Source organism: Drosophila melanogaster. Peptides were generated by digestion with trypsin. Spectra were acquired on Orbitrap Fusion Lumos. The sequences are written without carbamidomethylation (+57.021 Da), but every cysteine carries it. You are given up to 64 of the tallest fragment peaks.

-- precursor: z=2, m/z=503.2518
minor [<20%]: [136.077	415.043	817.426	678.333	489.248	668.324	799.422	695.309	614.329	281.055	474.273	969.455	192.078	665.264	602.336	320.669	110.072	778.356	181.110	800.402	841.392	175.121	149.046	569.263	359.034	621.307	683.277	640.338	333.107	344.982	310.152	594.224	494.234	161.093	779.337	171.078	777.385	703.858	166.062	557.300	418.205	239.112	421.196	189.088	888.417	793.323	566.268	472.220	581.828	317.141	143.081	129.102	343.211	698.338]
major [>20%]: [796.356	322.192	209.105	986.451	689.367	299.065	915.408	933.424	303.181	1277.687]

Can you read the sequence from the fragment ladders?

Precursor at m/z 503.2518 and 2+, hence neutral mass 1004.489 Da.

Series: y; read from: C-terminus; start: water plus a proton (19.018):
y1 175.121: +156.103 = R
y2 303.181: +128.060 = Q
y3 418.205: +115.024 = D
y4 489.248: +71.043 = A
y5 602.336: +113.088 = L/I
y6 689.367: +87.031 = S
y7 817.426: +128.059 = Q
From the final y ion to the full peptide (MH+): 188.07 = a gap (could be G + M, or S + T, in either order)

What the steps support is {188.07}QSLADQR; they leave the rest open. Mass does not tell L from I, so L stands for either.

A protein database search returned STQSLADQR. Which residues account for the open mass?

- ST: calculated 188.080, observed 188.07
Whole peptide: calculated 1004.489 Da, measured 1004.489.

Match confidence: 0.99
Peak annotations:
161.093 → a2
171.078 → b2-H2O
175.121 → y1
189.088 → b2
303.181 → y2
418.205 → y3
472.220 → y4-NH3
489.248 → y4
602.336 → y5
689.367 → y6
799.422 → y7-H2O
800.402 → y7-NH3
817.426 → y7
Likely interfering peptide: AHTEEDFR/2 at m/z 502.73, with b2 209.105, b3 310.152, y2 322.192, y4 566.268, y5 695.309, y6 796.356